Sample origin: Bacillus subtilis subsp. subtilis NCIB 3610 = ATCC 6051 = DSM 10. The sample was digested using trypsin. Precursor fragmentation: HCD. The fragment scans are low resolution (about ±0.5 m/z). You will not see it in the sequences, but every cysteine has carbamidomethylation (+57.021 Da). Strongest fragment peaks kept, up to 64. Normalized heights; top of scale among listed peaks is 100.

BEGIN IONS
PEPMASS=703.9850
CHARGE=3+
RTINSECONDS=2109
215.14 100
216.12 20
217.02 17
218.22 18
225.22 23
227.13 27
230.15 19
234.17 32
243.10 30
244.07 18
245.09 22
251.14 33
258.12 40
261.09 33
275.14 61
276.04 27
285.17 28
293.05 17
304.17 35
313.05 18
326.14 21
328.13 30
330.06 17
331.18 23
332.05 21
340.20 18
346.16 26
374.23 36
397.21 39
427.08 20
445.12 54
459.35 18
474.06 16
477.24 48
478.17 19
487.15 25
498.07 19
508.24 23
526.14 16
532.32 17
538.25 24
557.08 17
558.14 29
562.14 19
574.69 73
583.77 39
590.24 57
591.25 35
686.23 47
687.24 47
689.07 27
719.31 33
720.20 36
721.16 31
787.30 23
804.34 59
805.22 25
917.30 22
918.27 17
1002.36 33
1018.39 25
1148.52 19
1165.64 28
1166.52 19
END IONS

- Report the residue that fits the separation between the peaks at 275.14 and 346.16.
  Gap 71.02: alanine (A), residue mass 71.04.

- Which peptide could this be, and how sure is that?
  HHAMLLNCDTLDYEYSK
Probability correct: 99%

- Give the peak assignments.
  275.14 b2, 804.34 y6, 590.24 b5, 477.24 b4, 397.21 y3, 234.17 y2, 328.13 b3-18, 346.16 b3, 805.22 y6 iso1, 1018.39 y8, 508.24 y4-18, 787.30 y6-17, 917.30 y7, 478.17 b4 iso1, 459.35 y7^2, 918.27 y7 iso1, 526.14 y4

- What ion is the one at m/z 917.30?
  m/z 917.30 is labelled y7, which refers to the last 7 residues (LDYEYSK), charge 1+.

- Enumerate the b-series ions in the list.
  b2, b3, b4 and b5.

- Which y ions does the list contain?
  y2, y3, y4, y6, y7 and y8.

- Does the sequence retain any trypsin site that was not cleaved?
  None were missed.